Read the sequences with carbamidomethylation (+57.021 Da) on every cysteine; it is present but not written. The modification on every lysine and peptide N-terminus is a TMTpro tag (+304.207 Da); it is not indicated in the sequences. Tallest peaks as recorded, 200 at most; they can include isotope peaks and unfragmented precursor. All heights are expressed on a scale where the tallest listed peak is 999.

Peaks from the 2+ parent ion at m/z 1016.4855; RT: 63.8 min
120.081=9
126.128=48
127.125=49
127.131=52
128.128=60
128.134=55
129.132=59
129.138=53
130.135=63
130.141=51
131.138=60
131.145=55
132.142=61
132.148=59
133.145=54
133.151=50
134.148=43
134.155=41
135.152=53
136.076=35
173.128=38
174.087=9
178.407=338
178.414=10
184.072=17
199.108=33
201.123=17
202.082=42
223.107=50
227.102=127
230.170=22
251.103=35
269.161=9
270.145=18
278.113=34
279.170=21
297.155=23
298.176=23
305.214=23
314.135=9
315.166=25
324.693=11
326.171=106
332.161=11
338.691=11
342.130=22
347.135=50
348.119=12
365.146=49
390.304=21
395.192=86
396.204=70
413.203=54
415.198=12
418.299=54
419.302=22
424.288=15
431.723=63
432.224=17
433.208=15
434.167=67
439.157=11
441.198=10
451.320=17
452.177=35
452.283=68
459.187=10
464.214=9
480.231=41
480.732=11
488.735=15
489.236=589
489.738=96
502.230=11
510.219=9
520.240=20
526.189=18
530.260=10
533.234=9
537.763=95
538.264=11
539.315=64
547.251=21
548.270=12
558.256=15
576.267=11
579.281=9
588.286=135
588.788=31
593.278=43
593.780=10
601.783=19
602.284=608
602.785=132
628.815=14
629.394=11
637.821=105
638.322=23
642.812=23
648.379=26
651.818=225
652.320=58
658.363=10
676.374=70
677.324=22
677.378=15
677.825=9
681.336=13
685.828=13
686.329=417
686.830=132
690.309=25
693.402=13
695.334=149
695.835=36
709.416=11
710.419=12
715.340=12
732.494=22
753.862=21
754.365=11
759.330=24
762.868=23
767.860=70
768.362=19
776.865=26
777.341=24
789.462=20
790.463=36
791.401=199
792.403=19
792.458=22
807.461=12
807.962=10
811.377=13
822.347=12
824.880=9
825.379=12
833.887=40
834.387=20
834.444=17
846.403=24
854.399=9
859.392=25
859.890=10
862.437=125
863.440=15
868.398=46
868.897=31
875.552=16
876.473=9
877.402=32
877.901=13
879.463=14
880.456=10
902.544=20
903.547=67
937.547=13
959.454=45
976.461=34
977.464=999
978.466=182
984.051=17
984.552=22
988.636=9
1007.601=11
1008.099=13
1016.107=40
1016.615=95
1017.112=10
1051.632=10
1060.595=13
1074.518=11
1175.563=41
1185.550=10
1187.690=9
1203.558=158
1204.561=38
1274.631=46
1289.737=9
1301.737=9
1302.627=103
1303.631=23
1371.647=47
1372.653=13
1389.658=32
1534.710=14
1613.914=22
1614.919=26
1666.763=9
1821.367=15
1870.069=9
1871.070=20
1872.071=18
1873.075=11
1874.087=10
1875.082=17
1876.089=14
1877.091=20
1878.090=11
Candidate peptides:
- FSHDADPEVSYNSIF (99%)
Mods: only the fixed ones; Elemental formula: C86[13C]7H131N19[15N]2O30; Intensity explained: 67%; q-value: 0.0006; Taxon: Homo sapiens; Residues the ladder does not order: I14-F15
Fragment ions: {"977.464": "b6", "602.284": "b8^2+", "686.329": "b10-H2O^2+", "651.818": "b9^2+", "791.401": "b4", "978.466": "b6 13C", "1203.558": "b8", "695.334": "b10^2+", "602.785": "b8^2+ 13C", "686.830": "b10-H2O^2+ 13C", "227.102": "internal PE", "862.437": "b5", "326.171": "internal PEV", "1302.627": "b9", "537.763": "b7^2+", "676.374": "b3", "767.860": "b11-H2O^2+", "452.283": "b1", "539.315": "b2", "130.135": "reporter ion", "132.142": "reporter ion", "128.128": "reporter ion", "131.138": "reporter ion", "132.148": "reporter ion", "129.132": "reporter ion", "652.320": "b9^2+ 13C", "128.134": "reporter ion", "131.145": "reporter ion", "133.145": "reporter ion", "413.203": "internal PEVS", "129.138": "reporter ion", "135.152": "reporter ion", "127.131": "reporter ion", "130.141": "reporter ion", "347.135": "internal SYN-H2O", "223.107": "internal SY-CO", "133.151": "reporter ion", "127.125": "reporter ion", "365.146": "internal SYN", "126.128": "reporter ion", "1371.647": "b10-H2O", "1274.631": "a9", "868.398": "b13-H2O^2+", "959.454": "b6-H2O", "593.278": "b8-H2O^2+", "134.148": "reporter ion", "202.082": "internal NS", "134.155": "reporter ion", "1175.563": "a8", "833.887": "b12^2+", "1204.561": "b8 13C", "173.128": "internal SI-CO", "695.835": "b10^2+ 13C", "452.177": "internal SYNS", "136.076": "imm. Y", "251.103": "internal SY", "278.113": "internal YN", "199.108": "internal PE-CO", "1389.658": "b10", "877.402": "b13^2+", "868.897": "b13-H2O^2+ 13C", "776.865": "b11^2+", "648.379": "a3", "690.309": "internal PEVSYN", "315.166": "internal NSI", "642.812": "b9-H2O^2+", "305.214": "tag ion", "1303.631": "b9 13C", "297.155": "internal NSI-H2O", "342.130": "internal DPE", "279.170": "y2", "834.387": "b12^2+ 13C", "792.403": "b4 13C", "768.362": "b11-H2O^2+ 13C", "184.072": "internal NS-H2O", "201.123": "internal SI", "834.444": "a5", "677.378": "b3 13C", "863.440": "b5 13C", "424.288": "a1", "1534.710": "b11-H2O", "1372.653": "b10-H2O 13C", "877.901": "b13^2+ 13C", "825.379": "b12-NH3^2+", "576.267": "internal PEVSY", "538.264": "b7^2+ 13C", "1074.518": "b7", "439.157": "internal HDAD", "658.363": "b3-H2O", "441.198": "internal DPEV", "1185.550": "b8-H2O", "593.780": "b8-H2O^2+ 13C", "120.081": "imm. F", "174.087": "internal NS-CO", "464.214": "internal VSYN", "1666.763": "b12", "824.880": "b12-H2O^2+"}

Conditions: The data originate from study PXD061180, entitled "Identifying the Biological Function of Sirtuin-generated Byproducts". organism=Homo sapiens. Sample details: strain: HCT116; material: cell lysate; extract: soluble fraction after 48-58 °C heat gradient; multiplexed treatments: water control, O-acetyl-ADP-ribose, ADP-ribose, nicotinamide, NAD, AMP (1 mM each). The proteins underwent trypsin digestion. Instrument used: Orbitrap Fusion Lumos. Fragmentation used: HCD.